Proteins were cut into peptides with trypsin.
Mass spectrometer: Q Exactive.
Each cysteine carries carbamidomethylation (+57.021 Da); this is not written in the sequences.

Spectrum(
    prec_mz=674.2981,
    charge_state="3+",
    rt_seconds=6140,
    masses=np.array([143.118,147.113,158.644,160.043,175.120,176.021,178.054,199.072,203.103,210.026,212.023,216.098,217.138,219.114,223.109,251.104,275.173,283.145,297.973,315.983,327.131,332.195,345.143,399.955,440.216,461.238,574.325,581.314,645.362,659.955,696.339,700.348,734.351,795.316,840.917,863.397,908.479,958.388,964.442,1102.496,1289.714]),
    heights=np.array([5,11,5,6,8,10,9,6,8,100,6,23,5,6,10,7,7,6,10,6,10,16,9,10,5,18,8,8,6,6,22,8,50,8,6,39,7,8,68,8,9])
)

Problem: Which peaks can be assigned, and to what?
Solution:
147.113 → y1
199.072 → b2-NH3
216.098 → b2
275.173 → y3
327.131 → b3-H2O
332.195 → y4
345.143 → b3
461.238 → y5
574.325 → y6
734.351 → y7
795.316 → b7
863.397 → y8
958.388 → b8
964.442 → y9

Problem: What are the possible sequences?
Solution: SQEYTADYVTECLEGGAK
Confidence: 99%

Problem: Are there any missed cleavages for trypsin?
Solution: No missed sites.

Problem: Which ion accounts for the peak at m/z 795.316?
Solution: At m/z 795.316: b7, corresponding to the first 7 residues (SQEYTAD), charge 1+.

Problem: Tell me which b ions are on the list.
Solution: b2, b3, b7 and b8.